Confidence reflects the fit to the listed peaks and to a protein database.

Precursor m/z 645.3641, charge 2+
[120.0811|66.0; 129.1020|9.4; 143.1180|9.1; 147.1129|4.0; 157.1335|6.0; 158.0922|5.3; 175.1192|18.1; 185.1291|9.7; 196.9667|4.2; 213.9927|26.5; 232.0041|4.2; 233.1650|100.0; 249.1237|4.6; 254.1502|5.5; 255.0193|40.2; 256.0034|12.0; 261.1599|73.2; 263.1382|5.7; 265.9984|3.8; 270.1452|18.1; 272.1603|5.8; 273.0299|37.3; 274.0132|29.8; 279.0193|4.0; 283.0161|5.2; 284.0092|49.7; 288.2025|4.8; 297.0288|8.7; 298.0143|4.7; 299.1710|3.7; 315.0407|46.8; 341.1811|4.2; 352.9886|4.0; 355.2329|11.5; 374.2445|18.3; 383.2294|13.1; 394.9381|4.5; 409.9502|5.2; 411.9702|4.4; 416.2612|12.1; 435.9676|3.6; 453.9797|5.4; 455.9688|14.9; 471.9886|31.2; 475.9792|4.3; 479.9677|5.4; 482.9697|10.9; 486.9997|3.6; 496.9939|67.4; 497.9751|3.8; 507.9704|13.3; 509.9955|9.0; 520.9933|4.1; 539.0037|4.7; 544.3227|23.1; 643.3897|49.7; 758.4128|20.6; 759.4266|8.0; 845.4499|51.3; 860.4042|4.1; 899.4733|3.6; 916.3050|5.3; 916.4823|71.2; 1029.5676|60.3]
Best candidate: LFLASDVQQLR (prob. 99%)
Modifications: none
Theoretical neutral mass: 1288.7139 Da
Bonds covered: 9 of 10
Source protein: Differentially expressed in FDCP 8 homolog (DEF8, Q6ZN54)
Protein positions: 137-147
Neutral mass: 1288.714 Da
Stretches of unproven order: L1-F2
Assigned peaks: y1 = 175.1192; y2 = 288.2025; y3 = 416.2612; y4 = 544.3227; y5 = 643.3897; y6 = 758.4128; y7 = 845.4499; y8 = 916.4823; y9 = 1029.5676; b2 = 261.1599; b3 = 374.2445; y1-17 = 158.0922; a2 = 233.1650; int LA-28 = 157.1335; int LA = 185.1291; int LAS-18 = 254.1502; int LAS = 272.1603; imm. F = 120.0811

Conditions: Organism: Homo sapiens. Fragment ions were generated by HCD.